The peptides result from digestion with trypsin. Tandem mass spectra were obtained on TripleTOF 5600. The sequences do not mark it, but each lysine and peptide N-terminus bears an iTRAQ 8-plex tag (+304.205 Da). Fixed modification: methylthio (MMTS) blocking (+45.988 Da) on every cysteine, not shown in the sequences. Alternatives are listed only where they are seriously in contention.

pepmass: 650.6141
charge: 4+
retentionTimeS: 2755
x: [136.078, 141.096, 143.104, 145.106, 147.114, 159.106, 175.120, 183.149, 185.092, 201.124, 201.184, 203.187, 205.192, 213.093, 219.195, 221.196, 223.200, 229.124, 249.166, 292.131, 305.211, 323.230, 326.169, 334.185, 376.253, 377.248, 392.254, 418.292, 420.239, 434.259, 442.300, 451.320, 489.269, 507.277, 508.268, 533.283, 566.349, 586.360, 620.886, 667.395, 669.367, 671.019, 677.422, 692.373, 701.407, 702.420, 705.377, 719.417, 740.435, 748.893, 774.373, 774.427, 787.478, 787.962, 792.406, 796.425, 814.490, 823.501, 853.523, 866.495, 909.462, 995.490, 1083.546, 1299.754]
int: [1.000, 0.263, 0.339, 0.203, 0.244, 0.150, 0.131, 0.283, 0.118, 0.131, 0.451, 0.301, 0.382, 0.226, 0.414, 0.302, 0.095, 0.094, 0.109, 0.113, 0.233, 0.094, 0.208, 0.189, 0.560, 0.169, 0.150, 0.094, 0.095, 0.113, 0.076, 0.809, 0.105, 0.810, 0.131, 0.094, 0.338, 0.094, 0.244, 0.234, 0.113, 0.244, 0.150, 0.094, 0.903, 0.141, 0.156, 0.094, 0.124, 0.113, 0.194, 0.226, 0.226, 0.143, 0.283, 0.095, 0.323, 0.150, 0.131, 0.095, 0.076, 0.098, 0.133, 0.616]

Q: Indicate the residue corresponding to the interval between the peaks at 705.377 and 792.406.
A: Spacing 87.029 -> serine (S), residue mass 87.032.

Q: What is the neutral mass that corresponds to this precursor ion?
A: 2598.427 Da [(m/z − 1.00728) × 4].

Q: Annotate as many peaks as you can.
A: 136.078 (Imm-Y), 292.131 (int YAG), 305.211 (tag ion), 451.320 (y1), 489.269 (b2-H2O), 507.277 (b2), 620.886 (y5^2), 677.422 (y6^2), 705.377 (b4), 787.478 (y8^2), 792.406 (b5), 814.490 (y9-NH3^2), 1083.546 (b8)

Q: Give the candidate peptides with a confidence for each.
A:
  SDPTSYAGYIEDLKK	99%